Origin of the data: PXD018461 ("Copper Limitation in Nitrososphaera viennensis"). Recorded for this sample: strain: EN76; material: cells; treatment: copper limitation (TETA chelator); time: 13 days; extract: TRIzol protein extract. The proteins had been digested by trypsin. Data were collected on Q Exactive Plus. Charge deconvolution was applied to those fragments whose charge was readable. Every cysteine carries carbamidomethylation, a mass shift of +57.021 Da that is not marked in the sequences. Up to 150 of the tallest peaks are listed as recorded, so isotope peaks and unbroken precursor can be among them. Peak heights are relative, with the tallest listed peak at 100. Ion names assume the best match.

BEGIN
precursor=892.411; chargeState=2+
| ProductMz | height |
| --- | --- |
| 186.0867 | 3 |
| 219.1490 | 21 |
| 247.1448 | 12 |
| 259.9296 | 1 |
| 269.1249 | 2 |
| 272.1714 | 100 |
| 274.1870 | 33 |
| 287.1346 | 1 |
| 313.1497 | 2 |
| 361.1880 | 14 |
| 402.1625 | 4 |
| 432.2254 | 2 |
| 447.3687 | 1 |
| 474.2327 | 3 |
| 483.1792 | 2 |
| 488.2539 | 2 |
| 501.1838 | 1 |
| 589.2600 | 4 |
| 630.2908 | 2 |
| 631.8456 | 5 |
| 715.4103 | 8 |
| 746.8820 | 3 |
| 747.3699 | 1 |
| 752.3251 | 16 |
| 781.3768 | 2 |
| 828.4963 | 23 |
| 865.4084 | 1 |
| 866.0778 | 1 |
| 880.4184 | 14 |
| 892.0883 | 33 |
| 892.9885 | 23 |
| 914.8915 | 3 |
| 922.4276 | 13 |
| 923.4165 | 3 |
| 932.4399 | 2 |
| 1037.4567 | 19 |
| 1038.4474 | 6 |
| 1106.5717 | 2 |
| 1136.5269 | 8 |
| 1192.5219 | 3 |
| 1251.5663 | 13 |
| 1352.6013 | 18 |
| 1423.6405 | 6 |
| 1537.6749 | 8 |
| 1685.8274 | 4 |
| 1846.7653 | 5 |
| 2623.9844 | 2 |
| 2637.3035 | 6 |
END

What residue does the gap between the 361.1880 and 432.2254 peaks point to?
The separation is 71.0374, consistent with alanine (A) at residue mass 71.0371.

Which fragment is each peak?
186.0867 → NA internal
219.1490 → a2+
247.1448 → b2+
269.1249 → NAT-H2O internal
272.1714 → y2+
287.1346 → NAT internal
361.1880 → b3+
402.1625 → NATD internal
432.2254 → b4+
474.2327 → y4+
589.2600 → y5+
630.2908 → b6-H2O+
747.3699 → b7+
752.3251 → y6+
865.4084 → y7+
922.4276 → y8+
1037.4567 → y9+
1136.5269 → y10+
1352.6013 → y12+
1423.6405 → y13+
1537.6749 → y14+

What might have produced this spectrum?
FVNATDVDGIYDSDPR (confidence 99%)

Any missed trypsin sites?
Missed cleavages: none.

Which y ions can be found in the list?
y2, y4, y5, y6, y7, y8, y9, y10, y12, y13 and y14.

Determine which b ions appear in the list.
b2, b3, b4 and b7.